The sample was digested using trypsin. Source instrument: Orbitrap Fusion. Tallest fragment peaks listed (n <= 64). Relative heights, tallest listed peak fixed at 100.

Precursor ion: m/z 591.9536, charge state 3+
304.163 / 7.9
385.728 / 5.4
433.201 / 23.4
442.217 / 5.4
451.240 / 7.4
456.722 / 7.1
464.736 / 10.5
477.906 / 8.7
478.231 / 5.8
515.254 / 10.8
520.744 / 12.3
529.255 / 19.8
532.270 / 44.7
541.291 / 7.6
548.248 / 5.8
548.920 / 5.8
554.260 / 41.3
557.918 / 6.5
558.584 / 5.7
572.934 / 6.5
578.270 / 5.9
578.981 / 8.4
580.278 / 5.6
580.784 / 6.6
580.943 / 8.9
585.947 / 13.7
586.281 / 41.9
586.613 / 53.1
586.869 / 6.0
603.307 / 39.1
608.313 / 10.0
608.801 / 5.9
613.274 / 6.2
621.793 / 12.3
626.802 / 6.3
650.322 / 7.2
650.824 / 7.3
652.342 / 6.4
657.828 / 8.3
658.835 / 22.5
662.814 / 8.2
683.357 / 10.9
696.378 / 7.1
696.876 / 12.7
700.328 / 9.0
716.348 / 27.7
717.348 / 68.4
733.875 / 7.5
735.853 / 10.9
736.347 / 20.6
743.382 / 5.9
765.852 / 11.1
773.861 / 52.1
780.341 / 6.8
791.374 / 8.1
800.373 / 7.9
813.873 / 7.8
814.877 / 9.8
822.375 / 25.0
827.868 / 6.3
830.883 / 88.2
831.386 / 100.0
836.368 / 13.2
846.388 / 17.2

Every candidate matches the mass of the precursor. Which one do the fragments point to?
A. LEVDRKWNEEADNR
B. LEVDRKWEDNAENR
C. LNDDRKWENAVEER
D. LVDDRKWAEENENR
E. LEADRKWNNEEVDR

C, LNDDRKWENAVEER. Matched b and y ions stand at 3 for A, 3 for B, 17 for C, 2 for D and 2 for E.

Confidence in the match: secure
Annotation: 304.163 y(2), 433.201 y(3), 464.736 b(7)++, 515.254 int(DDRK), 520.744 b(8)-NH3++, 529.255 b(8)++, 532.270 y(4), 554.260 y(13)+++, 580.784 y(9)++, 585.947 p-H2O+++, 586.281 b(9)++, 603.307 y(5), 613.274 b(10)-NH3++, 621.793 b(10)++, 650.322 y(10)-NH3++, 650.824 y(10)-NH3++ isotope, 658.835 y(10)++, 662.814 b(11)-NH3++, 700.328 y(6)-NH3, 716.348 y(11)++, 717.348 y(6), 735.853 b(12)++, 773.861 y(12)++, 800.373 b(13)++, 822.375 y(13)-NH3++, 830.883 y(13)++, 831.386 y(13)++ isotope, 846.388 y(7)